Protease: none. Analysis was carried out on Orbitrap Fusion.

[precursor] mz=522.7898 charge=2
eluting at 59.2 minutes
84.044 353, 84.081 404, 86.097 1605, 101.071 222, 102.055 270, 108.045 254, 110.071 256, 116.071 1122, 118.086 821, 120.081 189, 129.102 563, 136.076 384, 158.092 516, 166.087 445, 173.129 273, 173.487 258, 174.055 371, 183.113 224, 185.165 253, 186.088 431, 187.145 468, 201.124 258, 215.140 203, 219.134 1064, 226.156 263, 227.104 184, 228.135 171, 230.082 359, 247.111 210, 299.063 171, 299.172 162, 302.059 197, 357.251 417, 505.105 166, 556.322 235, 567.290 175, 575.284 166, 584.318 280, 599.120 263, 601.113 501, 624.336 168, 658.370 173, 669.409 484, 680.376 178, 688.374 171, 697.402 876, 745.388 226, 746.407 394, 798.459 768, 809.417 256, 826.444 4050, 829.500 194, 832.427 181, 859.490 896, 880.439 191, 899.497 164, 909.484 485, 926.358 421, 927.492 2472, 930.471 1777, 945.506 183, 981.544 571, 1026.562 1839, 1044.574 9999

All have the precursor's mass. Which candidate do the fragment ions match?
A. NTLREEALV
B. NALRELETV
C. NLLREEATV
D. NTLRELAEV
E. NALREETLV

NALRELETV, labeled B. Matched b and y ions: 2 for A, 10 for B, 5 for C, 3 for D and 7 for E.

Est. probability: 99%
Matched peaks: Imm-E-H2O = 84.04; Imm-L/I = 86.10; Imm-E = 102.06; y1+ = 118.09; a2+ = 158.09; b2+ = 186.09; y2-H2O+ = 201.12; y2+ = 219.13; b3+ = 299.17; a5+ = 556.32; b5-NH3+ = 567.29; b5+ = 584.32; a6+ = 669.41; b6-NH3+ = 680.38; b6+ = 697.40; y6+ = 746.41; b7-NH3+ = 809.42; b7+ = 826.44; y7+ = 859.49; a8+ = 899.50; b8-H2O+ = 909.48; b8+ = 927.49; p+ = 1044.57